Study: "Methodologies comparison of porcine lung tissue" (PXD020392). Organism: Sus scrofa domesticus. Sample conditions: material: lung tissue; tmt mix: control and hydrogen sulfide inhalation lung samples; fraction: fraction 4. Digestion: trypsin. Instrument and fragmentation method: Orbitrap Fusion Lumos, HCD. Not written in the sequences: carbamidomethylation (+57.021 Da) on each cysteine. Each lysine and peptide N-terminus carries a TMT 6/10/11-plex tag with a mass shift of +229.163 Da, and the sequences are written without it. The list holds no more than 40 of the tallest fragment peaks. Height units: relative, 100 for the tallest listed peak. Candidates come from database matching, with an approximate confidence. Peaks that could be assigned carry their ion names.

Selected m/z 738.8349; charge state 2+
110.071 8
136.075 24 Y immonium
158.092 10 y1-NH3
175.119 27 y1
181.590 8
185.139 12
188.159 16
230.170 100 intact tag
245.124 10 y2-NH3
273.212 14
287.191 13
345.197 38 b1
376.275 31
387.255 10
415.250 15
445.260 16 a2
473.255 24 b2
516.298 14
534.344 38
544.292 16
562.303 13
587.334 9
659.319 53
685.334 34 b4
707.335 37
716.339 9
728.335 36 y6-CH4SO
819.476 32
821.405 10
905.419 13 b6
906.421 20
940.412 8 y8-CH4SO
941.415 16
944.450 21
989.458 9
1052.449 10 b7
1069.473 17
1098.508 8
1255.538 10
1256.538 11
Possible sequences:
#1 DQPDYGM(+15.99)YSR 99%
Modified residues: oxidation on M7 | Formula: C60[13C]4H94N15[15N]O22S | Mass error: -0.1 ppm | Backbone bonds with an ion: 6 of 9 | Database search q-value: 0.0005 | Measured neutral mass: 1475.655 Da | Order not shown by the fragments: P3-D4, Y5-G6, Y8-S9